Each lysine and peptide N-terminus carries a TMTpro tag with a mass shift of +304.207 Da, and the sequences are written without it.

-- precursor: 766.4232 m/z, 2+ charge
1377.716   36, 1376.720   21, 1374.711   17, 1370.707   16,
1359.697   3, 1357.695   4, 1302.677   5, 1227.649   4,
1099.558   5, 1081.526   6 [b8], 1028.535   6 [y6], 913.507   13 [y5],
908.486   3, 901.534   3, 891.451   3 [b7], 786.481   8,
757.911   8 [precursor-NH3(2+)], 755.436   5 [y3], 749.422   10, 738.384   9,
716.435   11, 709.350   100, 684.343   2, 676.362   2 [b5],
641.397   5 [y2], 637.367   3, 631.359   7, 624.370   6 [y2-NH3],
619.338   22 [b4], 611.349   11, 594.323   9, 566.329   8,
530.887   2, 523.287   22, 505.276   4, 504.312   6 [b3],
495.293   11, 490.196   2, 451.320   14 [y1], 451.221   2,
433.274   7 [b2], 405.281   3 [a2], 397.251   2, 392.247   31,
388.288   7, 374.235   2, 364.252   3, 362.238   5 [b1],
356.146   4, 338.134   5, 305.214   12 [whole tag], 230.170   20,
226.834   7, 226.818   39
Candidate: GAADGTNW(kyn)K
Chance of being right: 0.90
Modified residues: oxidation to kynurenine on W8
Monoisotopic mass: 1530.8288 Da
Matched intensity: 21%
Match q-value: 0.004
Measured neutral mass: 1530.832 Da
Order not shown by the fragments: none

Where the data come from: enzyme=trypsin. The mass spectrometer was Orbitrap Fusion Lumos.